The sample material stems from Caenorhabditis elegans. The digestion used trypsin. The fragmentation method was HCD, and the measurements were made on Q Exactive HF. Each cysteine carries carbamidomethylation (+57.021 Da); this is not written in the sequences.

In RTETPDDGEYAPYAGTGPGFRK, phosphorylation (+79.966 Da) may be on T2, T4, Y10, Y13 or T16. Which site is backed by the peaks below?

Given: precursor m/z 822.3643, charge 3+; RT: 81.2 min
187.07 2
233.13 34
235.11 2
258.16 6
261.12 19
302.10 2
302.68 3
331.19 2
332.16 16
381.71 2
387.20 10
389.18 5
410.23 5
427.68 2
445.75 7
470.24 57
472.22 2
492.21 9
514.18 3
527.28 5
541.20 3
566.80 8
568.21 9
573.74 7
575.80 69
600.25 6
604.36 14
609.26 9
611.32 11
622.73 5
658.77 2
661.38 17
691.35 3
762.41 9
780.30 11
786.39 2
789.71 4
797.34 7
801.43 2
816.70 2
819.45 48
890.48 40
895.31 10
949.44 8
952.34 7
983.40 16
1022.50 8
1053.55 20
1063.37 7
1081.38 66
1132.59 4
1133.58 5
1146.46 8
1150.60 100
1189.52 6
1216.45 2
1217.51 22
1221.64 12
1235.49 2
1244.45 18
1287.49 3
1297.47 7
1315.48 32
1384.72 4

The modified residue is T4: RTET(ph)PDDGEYAPYAGTGPGFRK. Evidence: b2 at 258.16 and b3 at 387.20. Fits T4. Does not fit T2. A fit to b6 at 780.30, b7 at 895.31 and b9 at 1081.38 is obtained with T4 and not with Y10. Localization to T4 is in line with y11^2 at 575.80, b9 at 1081.38 and y11 at 1150.60; localization to Y13 is not.

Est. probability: 99%
Annotated peaks: 1150.60 is y11, 575.80 is y11^2, 1081.38 is b9, 470.24 is b4-98, 819.45 is y8, 890.48 is y9, 233.13 is int PY-28, 1315.48 is b11, 1217.51 is b11-98, 1053.55 is y10, 261.12 is int PY, 1244.45 is b10, 661.38 is y6, 983.40 is b9-98, 332.16 is int YAP, 604.36 is y5, 1221.64 is y12, 780.30 is b6, 611.32 is y12^2, 895.31 is b7, 387.20 is b3, 492.21 is b9-98^2, 568.21 is b4, 609.26 is b11-98^2, 566.80 is y11-18^2, 949.44 is y18^2, 1146.46 is b10-98, 1297.47 is b11-18, 1063.37 is b9-18, 952.34 is b8, 797.34 is b7-98, 573.74 is b10-98^2, 445.75 is y9^2, 258.16 is b2, 527.28 is y10^2, 1133.58 is y11-17, 389.18 is int PYAG, 622.73 is b10^2, 410.23 is y8^2, 789.71 is parent-98^3, 1384.72 is y13, 1132.59 is y11-18, 541.20 is b9^2, 302.68 is y5^2, 1287.49 is a11, 514.18 is int PDDGE, 801.43 is y8-18, 816.70 is parent-17^3, 187.07 is int GE, 381.71 is y7^2, 302.10 is int DGE, 331.19 is y6^2, 1216.45 is a10, 235.11 is int YA, 427.68 is b8-98^2